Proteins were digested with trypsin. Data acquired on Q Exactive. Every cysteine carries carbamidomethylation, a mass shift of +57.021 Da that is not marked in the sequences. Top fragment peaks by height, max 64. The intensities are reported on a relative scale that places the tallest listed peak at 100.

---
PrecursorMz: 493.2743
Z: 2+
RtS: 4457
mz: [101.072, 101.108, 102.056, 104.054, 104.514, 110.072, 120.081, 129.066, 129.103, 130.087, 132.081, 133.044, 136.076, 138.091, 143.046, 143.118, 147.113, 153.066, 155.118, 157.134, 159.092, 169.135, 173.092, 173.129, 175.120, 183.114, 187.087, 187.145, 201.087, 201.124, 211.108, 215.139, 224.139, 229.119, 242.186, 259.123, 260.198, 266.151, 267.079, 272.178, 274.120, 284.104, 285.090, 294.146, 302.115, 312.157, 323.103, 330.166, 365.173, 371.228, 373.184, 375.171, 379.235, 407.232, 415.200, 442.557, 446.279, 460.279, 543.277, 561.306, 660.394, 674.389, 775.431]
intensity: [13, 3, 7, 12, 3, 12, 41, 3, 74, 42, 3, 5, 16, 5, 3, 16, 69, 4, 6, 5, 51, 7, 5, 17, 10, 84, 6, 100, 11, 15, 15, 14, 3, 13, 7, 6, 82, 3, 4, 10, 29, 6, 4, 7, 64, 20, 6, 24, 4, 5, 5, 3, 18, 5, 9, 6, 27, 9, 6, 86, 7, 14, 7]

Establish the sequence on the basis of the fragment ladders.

The precursor is at m/z 493.2743, its charge is 2+, and its neutral mass is 984.534 Da.

y series read C-terminus first; origin at water plus a proton (19.018):
y1 147.113: +128.095 = K
y2 260.198: +113.085 = L/I
y3 446.279: +186.081 = W
y4 561.306: +115.027 = D
y5 674.389: +113.083 = L/I
y6 775.431: +101.042 = T
Spacing between the final y ion and MH+: 210.11 = an open gap

b ladder from the N-terminus, baseline proton = 1.007:
b 211.108: +210.101 = an open gap
b 312.157: +101.049 = T

From these steps alone: [210.101]TLDWLK. Each L may be isoleucine.

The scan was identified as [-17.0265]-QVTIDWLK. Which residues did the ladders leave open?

[-17.0265]-QV accounts for the 210.101 gap (calc. 210.100).
Total: 984.528 Da calculated, 984.534 Da from the precursor.

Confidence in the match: high, 99%
Assignments:
- int(TI-CO), 187.145
- y_4, 561.306
- a_2, 183.114
- y_2, 260.198
- y_1-H2O, 129.103
- y_1, 147.113
- int(DW), 302.115
- Imm-W, 159.092
- y_1-NH3, 130.087
- int(DW-CO), 274.120
- y_3, 446.279
- int(TID), 330.166
- b_3, 312.157
- int(VT-CO), 173.129
- b_2, 211.108
- int(VT), 201.124
- y_5, 674.389
- int(TI), 215.139
- Imm-Q, 101.072
- int(ID), 229.119
- int(IDW), 415.200
- y_6, 775.431
- y_2-H2O, 242.186
- b_3-H2O, 294.146
- b_4-H2O, 407.232
- Imm-K, 101.108